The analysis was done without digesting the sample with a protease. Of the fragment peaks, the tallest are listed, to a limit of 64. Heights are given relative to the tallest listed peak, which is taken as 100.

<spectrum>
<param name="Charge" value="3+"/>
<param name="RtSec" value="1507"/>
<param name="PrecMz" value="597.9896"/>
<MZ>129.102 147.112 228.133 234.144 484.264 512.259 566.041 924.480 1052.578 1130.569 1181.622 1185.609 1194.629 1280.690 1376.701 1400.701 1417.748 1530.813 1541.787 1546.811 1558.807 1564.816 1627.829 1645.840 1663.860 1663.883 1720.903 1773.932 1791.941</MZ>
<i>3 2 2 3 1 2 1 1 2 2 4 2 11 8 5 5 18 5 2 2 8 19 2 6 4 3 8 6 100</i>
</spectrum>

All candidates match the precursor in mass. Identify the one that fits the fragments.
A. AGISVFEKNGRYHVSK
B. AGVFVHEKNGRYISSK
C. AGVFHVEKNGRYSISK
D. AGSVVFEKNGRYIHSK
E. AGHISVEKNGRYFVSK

C.

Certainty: 99%
Explained peaks: 129.102 = y1-H2O, 147.112 = y1, 228.133 = b3, 234.144 = y2, 484.264 = a5, 512.259 = b5, 924.480 = y8, 1052.578 = y9, 1181.622 = y10, 1280.690 = y11, 1417.748 = y12, 1530.813 = a14, 1541.787 = b14-NH3, 1546.811 = y13-H2O, 1558.807 = b14, 1564.816 = y13, 1627.829 = b15-H2O, 1645.840 = b15, 1663.883 = y14, 1720.903 = y15, 1791.941 = prec